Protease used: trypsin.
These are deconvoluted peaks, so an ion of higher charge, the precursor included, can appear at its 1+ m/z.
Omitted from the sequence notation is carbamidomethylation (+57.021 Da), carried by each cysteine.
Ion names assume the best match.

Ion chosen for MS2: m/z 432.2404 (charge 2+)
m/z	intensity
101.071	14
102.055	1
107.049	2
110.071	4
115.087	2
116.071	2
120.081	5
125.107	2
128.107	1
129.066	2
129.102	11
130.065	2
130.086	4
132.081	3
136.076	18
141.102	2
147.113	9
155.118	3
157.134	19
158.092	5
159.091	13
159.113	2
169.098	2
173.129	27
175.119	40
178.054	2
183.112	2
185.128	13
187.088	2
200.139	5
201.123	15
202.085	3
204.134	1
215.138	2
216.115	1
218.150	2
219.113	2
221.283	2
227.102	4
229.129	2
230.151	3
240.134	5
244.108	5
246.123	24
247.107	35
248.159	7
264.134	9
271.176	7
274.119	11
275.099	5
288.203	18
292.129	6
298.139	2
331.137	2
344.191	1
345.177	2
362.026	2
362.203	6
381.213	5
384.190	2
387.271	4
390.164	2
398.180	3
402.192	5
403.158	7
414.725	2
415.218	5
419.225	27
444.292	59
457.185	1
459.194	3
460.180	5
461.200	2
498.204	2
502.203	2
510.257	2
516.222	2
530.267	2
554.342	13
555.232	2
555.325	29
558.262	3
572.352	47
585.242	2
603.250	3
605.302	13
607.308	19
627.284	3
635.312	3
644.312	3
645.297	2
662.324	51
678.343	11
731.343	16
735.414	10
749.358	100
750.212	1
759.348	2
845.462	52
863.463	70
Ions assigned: 175.119 is y1+ +R; 288.203 is y2+ +L; 387.271 is y3+ +V; 444.292 is y4+ +G; 572.352 is y5+ +Q; 735.414 is y6+ +Y; 292.129 is b2+ +QY; 158.092 is y1-NH3+; 271.176 is y2-NH3+; 555.325 is y5-NH3+; 274.119 is b2-H2O+; 275.099 is b2-NH3+; 403.158 is b3-NH3+; 459.194 is b4-H2O+; 460.180 is b4-NH3+; 558.262 is b5-H2O+; 101.071 is a1+; 264.134 is a2+; 136.076 is immonium Y
Putative peptide: QYQGVLR (confidence 0.99)
Formula: C38H62N12O11 | Share of listed intensity explained: 30% | Cleavages seen: 6 of 6 | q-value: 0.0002 | Observed mass: 862.466 Da